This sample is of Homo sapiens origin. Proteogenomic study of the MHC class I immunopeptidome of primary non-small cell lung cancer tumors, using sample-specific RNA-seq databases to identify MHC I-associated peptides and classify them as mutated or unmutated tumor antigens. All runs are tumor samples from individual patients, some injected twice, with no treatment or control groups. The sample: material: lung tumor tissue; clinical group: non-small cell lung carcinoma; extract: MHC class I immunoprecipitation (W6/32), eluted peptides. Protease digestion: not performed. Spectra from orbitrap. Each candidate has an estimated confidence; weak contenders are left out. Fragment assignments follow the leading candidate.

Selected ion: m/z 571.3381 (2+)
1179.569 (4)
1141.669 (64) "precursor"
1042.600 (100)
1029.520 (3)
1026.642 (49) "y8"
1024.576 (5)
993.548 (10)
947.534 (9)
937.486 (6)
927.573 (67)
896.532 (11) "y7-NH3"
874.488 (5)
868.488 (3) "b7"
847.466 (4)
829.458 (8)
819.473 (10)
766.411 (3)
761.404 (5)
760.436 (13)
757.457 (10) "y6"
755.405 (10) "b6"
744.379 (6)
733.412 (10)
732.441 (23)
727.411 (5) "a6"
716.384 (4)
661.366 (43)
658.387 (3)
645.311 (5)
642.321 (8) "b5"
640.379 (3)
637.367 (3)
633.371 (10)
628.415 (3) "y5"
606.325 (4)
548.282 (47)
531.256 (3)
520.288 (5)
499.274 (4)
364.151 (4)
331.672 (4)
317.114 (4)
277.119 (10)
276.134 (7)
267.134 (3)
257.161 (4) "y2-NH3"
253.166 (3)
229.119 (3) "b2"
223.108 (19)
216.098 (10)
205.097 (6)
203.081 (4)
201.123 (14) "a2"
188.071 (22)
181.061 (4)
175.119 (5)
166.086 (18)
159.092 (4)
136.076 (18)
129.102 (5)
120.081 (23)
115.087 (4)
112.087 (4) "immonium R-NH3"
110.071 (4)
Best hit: DLREQILRV (90%)
Molecular formula: C49H88N16O15
Error: +0.1 ppm
Share of listed intensity explained: 23%
Backbone bonds with an ion: 7 of 8
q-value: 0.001
Further peaks fit a co-eluting peptide: RYVEIVSQF, charge 2, m/z 570.81; its peaks: y1 166.086, b4 548.282, b5 661.366, b6 760.436, b7 847.466